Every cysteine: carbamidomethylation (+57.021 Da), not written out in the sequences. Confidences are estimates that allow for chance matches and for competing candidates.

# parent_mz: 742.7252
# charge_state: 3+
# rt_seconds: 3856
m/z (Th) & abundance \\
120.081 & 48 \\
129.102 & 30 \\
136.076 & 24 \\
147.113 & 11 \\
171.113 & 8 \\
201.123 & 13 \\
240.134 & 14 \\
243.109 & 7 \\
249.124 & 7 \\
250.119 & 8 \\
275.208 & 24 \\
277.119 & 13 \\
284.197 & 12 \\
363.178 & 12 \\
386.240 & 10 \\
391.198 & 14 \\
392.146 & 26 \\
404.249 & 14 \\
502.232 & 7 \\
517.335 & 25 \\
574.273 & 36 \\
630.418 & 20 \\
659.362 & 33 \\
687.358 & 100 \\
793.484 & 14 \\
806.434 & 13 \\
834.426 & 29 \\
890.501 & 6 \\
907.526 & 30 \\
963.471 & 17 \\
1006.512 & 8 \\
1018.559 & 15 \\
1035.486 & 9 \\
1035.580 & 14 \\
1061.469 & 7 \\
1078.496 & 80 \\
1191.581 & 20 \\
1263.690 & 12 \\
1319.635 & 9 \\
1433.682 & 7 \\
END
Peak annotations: 147.113 y1 +K, 275.208 y2 +K, 404.249 y3 +E, 517.335 y4 +L, 630.418 y5 +I, 793.484 y6 +Y, 907.526 y7 +N, 1035.580 y8 +Q, 1263.690 y10 +DL, 363.178 b2 +(+43.01)-YR, 574.273 b5 +GPG, 687.358 b6 +I, 834.426 b7 +F, 963.471 b8 +E, 1078.496 b9 +D, 1191.581 b10 +L, 1319.635 b11 +Q, 1433.682 b12 +N, 129.102 y1-H2O, 386.240 y3-H2O, 890.501 y7-NH3, 1018.559 y8-NH3, 1061.469 b9-NH3, 659.362 a6, 806.434 a7, 171.113 internal GI, 243.109 internal QN, 249.124 internal FE-CO, 277.119 internal FE, 391.198 internal NYI, 392.146 internal FED, 120.081 F immonium, 136.076 Y immonium
Plausible peptides:
1. (+43.01)-YRGPGIFEDLQNYILEKK (prob. 99%)
Modified residues: carbamylation on the N-terminus; Elemental formula: C102H156N26O30; Monoisotopic mass: 2225.1481 Da; From protein: Thioredoxin-related transmembrane protein 4 (TMX4, Q9H1E5); Taxon: Homo sapiens; Measured neutral mass: 2225.154 Da; Order not fixed by the main ion series: Y1-R2, G3-G5

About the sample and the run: The origin of the sample is Homo sapiens. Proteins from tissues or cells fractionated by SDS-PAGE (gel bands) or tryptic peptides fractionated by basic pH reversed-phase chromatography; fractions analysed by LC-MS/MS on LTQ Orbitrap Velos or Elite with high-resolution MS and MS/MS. The sample: clinical group: histologically normal; time: fetal; material: testis; extract: basic reversed-phase peptide fractionation; method: basic reversed-phase fractionation, LTQ Orbitrap Elite; fraction: 01. The digestion used trypsin. Fragmentation mode: HCD.